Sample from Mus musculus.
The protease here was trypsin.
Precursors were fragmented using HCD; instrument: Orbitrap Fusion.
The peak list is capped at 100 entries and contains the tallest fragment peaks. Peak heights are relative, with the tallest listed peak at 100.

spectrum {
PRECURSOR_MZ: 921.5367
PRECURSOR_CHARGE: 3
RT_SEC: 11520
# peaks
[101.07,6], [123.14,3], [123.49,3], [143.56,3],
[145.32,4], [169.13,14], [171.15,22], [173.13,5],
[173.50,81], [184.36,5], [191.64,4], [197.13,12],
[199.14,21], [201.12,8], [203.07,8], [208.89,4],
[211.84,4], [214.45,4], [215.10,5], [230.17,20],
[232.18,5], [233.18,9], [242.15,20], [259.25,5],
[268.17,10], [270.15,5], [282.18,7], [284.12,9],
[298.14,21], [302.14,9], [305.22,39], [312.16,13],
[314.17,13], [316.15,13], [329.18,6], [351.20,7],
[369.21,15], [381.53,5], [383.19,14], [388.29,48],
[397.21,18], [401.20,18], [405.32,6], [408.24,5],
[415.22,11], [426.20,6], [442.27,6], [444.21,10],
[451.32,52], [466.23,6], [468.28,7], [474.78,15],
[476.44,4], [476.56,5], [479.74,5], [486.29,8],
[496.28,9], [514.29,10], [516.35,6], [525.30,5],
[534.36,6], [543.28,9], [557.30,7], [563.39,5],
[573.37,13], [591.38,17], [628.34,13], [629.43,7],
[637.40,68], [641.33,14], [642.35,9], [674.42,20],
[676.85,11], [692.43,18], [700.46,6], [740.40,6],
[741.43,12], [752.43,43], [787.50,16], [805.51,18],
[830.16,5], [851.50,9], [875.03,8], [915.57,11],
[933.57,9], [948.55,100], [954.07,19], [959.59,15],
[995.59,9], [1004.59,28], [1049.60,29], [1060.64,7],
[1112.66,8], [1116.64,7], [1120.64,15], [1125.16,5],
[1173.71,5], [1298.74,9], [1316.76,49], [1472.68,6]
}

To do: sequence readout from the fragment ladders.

Precursor: m/z 921.5367; charge: 3+; neutral mass: 2761.588 Da.

The y-ion series, read from the C-terminus, with a start of 19.018 (water plus a proton):
y1 451.32: +432.30 = K(+304.21)
y2 637.40: +186.08 = W
y3 752.43: +115.03 = D
y4 851.50: +99.07 = V
y5 948.55: +97.05 = P
y6 1049.60: +101.05 = T
y7 1120.64: +71.04 = A
y9 1316.76: +196.12 = a mass that would fit P + V
The gap from the last y ion to the whole peptide (MH+) is 1445.84, which corresponds to a stretch of undetermined residues

We read the b series from the N-terminus, starting from a proton (1.007):
b2 199.14: +198.13 = maybe V + V
b3 314.17: +115.03 = D
b4 401.20: +87.03 = S
b5 514.29: +113.09 = L/I
b6 642.35: +128.06 = Q

Between the cleavages of b 642.35 and y 1316.76, by the precursor mass: 804.49 = a stretch of undetermined residues

These singly charged ions give only part of the sequence: (198.13 Da)DSLQ(804.49 Da)(196.12 Da)ATPVDWK[TMTpro]. Leu and Ile weigh the same, so both are written L.

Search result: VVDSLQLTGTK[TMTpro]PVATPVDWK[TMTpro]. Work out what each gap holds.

VV weighs 198.137, for the gap of 198.13.
LTGTK[TMTpro] weighs 804.503, for the gap of 804.49.
PV weighs 196.121, for the gap of 196.12.
Calculated mass 2761.588 Da; observed 2761.588 Da.

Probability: 99%
Explained peaks: y1 451.32 | y2 637.40 | y3 752.43 | y4 851.50 | y5 948.55 | y5++ 474.78 | y6 1049.60 | y6++ 525.30 | y7 1120.64 | y9 1316.76 | y10++ 875.03 | y12++ 954.07 | y13++ 1004.59 | y15++ 1125.16 | b2 199.14 | b3 314.17 | b4 401.20 | b5 514.29 | b6 642.35 | y9-H2O 1298.74 | y13-H2O++ 995.59 | b4-H2O 383.19 | b5-H2O 496.28 | a2 171.15 | a5 486.29 | int PV-CO 169.13 | int SL-CO 173.13 | int PV 197.13 | int SL 201.12 | int DS 203.07 | int VD 215.10 | int LQ 242.15 | int PVA 268.17 | int ATP 270.15 | int VDS-H2O 284.12 | int DSL-H2O 298.14 | int VDS 302.14 | int PVD 312.16 | int DSL 316.15 | int SLQ 329.18 | int PVAT 369.21 | int VDSL 415.22 | int SLQL 442.27 | int DSLQ 444.21 | int TK[TMTpro]-H2O 516.35 | int TK[TMTpro] 534.36 | int GTK[TMTpro]-H2O 573.37 | int GTK[TMTpro] 591.38 | int K[TMTpro]PV 629.43 | int TGTK[TMTpro] 692.43 | Imm-Q 101.07 | intact tag 305.22